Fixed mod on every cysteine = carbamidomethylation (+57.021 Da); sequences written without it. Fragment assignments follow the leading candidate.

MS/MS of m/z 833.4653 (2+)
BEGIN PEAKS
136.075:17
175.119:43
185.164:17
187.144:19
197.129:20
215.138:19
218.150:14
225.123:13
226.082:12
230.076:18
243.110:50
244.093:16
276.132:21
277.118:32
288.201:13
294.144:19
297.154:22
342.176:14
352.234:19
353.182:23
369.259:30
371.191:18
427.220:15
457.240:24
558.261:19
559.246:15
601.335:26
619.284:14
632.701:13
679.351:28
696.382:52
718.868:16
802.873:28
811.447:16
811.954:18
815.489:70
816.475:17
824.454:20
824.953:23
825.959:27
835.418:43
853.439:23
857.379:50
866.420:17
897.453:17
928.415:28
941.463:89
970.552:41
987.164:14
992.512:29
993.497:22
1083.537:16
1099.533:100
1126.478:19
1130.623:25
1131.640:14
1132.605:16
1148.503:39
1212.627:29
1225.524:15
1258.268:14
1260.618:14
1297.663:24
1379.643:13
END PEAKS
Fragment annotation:
y1 +R	175.119
y7	696.382
y9 +SN	897.453
y10 +W	1083.537
y12 +IT	1297.663
b3 +IVR	369.259
b8	970.552
y7-NH3	679.351
y13-NH3++	718.868
b3-NH3	352.234
a2	185.164
precursor-H2O++	824.454
precursor-NH3++	824.953
internal PAQ	297.154
Peptide call: IVRITWSNPPAQGAR
Certainty: fairly confident
PTMs: none | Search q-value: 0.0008 | Source protein: Aspartate aminotransferase, cytoplasmic (Got1, P05201) | Protein positions: 291-305 | Residues the ladder does not order: I1-R3, I4-T5, S7-N8, P9-A14

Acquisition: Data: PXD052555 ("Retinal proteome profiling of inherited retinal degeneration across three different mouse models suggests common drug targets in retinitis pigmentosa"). The origin of the sample is Mus musculus. Conditions of this sample: material: retina; genotype: wild type; health: healthy; time: postnatal day 38; setting: dark rearing to postnatal day 28, then cyclic light rearing for 9 days; sex: female. Peptides were generated by digestion with trypsin. Spectra were recorded on Q Exactive using HCD fragmentation.